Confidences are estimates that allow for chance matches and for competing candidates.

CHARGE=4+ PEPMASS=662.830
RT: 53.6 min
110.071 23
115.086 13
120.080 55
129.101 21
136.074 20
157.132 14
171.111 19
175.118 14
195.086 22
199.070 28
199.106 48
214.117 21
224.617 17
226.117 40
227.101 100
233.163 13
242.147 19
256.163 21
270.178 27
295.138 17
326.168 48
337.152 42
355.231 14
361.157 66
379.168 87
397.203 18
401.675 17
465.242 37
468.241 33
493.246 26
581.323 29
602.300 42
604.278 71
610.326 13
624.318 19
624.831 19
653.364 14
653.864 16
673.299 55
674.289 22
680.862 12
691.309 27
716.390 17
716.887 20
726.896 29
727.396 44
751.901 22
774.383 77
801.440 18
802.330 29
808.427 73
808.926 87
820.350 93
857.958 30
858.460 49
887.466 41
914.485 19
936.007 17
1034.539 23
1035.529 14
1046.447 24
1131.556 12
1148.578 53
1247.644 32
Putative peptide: HGPSPQSEPEVAAIVNFITAHGNFK as its M+1 isotope
ID confidence: probable
Also possible: n/a
Modifications: none | Elemental formula: C119H179N33O36 | Calculated mass: 2646.3190 Da | Backbone bonds with an ion: 16 of 24 | Protein match: Carboxypeptidase A5 (CPA5, Q8WXQ8) | Residues: 293-317
Labelled peaks: internal EP = 227.101, b8 = 820.350, b4 = 379.168, y7 = 774.383, b6 = 604.278, b4-H2O = 361.157, b7-H2O = 673.299, immonium F = 120.080, y10 = 1148.578, internal PEV = 326.168, internal EP-CO = 199.106, y5 = 602.300, b7-H2O(2+) = 337.152, y8 = 887.466, internal PQ = 226.117, y4 = 465.242, internal PEVAA = 468.241, y11 = 1247.644, internal PEVAAI = 581.323, b7 = 691.309, b10 = 1046.447, immonium H = 110.071, y9 = 1034.539, y14(2+) = 751.901, b2 = 195.086, b7-NH3 = 674.289, y1-H2O = 129.101, internal AAI = 256.163, internal VN = 214.117, y13(2+) M+1 = 716.887, internal VAA = 242.147, y17(2+) = 914.485, internal VA = 171.111, y11(2+) = 624.318, internal PEVA = 397.203, y15(2+) = 801.440, b8-H2O(2+) = 401.675, y13(2+) = 716.390, internal VAAI = 355.231, y12(2+) = 680.862, y10-NH3 = 1131.556

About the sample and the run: The sample derives from Homo sapiens. The method of fragmentation was HCD.